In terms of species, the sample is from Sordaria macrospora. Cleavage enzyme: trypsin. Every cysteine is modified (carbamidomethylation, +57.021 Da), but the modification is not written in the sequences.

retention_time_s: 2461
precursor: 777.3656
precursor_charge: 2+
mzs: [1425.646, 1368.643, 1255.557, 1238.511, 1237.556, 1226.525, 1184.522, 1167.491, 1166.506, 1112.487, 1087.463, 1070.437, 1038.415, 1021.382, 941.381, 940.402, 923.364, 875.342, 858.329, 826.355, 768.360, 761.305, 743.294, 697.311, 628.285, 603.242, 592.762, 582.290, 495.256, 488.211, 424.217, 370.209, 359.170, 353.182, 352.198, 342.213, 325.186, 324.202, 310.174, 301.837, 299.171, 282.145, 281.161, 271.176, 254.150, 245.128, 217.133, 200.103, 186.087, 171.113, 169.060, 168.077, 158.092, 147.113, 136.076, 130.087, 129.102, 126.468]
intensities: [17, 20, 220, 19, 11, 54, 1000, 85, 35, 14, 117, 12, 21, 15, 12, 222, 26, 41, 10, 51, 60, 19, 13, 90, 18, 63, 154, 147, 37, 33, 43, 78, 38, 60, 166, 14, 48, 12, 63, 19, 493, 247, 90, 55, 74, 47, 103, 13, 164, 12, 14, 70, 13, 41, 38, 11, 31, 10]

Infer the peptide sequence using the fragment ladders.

The neutral mass of the precursor (m/z 777.3656, 2+) is 1552.717 Da.

y-ion ladder, read starting at the C-terminus, from H2O plus a proton (19.018):
y1 147.113: +128.095 = K
y2 310.174: +163.061 = Y
y3 424.217: +114.043 = N
y4 495.256: +71.039 = A
y5 582.290: +87.034 = S
y6 697.311: +115.021 = D
y7 826.355: +129.044 = E
y8 940.402: +114.047 = N
y9 1087.463: +147.061 = F
y10 1184.522: +97.059 = P
y11 1255.557: +71.035 = A
y12 1368.643: +113.086 = L/I
y13 1425.646: +57.003 = G
Whole peptide (MH+) minus the last y ion: 128.08 = Q

We read the b series from the N-terminus, starting from a proton (1.007):
b2 186.087: +185.080 = tentatively A + N, or G + Q, order unknown
b3 299.171: +113.084 = L/I
b4 370.209: +71.038 = A

The match is the peptide QGLAPFNEDSANYK. Its calculated mass is 1552.716 Da. The masses do not tell L from I, so that choice is not read from the ladders.

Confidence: 0.99
Identified fragments:
y1-18	129.102
y1-17	130.087
immonium Y	136.076
y1	147.113
a2	158.092
b2-18	168.077
b2-17	169.060
internal-GL	171.113
b2	186.087
internal-PF-28	217.133
internal-PF	245.128
a3	271.176
b3-18	281.161
b3-17	282.145
b3	299.171
y2	310.174
a4	342.213
b4-18	352.198
b4-17	353.182
internal-PFN	359.170
b4	370.209
y3	424.217
internal-PFNE	488.211
y4	495.256
y5	582.290
y10^2	592.762
internal-PFNED	603.242
y11^2	628.285
y6	697.311
precursor-18^2	768.360
y7	826.355
y8-17	923.364
y8	940.402
y9-17	1070.437
y9	1087.463
b11-18	1112.487
y10-18	1166.506
y10-17	1167.491
y10	1184.522
b12-18	1226.525
y11-18	1237.556
y11-17	1238.511
y11	1255.557
y12	1368.643
y13	1425.646